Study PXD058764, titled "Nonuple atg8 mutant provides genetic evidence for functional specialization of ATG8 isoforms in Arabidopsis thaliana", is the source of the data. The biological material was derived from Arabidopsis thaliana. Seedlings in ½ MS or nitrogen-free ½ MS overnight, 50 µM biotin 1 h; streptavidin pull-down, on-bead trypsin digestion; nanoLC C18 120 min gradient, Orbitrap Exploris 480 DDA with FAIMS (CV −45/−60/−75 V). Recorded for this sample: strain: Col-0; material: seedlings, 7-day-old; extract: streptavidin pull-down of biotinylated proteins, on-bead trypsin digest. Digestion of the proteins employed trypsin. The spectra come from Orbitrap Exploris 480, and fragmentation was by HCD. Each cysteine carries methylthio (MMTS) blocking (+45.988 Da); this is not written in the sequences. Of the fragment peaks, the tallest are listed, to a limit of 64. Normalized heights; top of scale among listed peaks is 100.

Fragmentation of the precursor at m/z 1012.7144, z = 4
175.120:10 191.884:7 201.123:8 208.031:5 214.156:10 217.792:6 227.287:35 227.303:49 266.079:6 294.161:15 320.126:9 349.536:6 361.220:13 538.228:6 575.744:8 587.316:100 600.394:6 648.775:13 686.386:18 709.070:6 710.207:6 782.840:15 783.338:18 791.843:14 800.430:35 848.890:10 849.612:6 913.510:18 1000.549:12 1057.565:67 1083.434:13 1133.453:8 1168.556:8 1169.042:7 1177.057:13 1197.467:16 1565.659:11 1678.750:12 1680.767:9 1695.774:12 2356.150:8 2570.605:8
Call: QLDSNPHDNEIGFDLPGPDGNSVEDDNVGSLNVPESVR
Certainty: 0.90
Competing matches: nothing close
Modified residues: none
Chemical formula: C169H259N49O67
Calculated monoisotopic mass: 4046.8366 Da
Matched intensity: 66%
Bond coverage: 11 of 37
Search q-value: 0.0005
Order not fixed by the main ion series: Q1-E10, I11-D14, P16-V28, P34-E35, S36-V37
Assigned peaks: [(587.316, "y5"), (1057.565, "y10"), (800.430, "y7"), (783.338, "b14-NH3²⁺"), (913.510, "y8"), (686.386, "y6"), (294.161, "y5²⁺"), (782.840, "b14-H2O²⁺"), (791.843, "b14²⁺"), (361.220, "y3"), (1177.057, "y23²⁺"), (1000.549, "y9"), (1678.750, "b15-NH3"), (1695.774, "b15"), (1565.659, "b14-NH3"), (175.120, "y1"), (214.156, "a2"), (320.126, "int(GFD)"), (575.744, "b10²⁺"), (1133.453, "b10-NH3"), (1168.556, "y23-NH3²⁺"), (201.123, "int(SL)"), (538.228, "int(PGPDGN)")]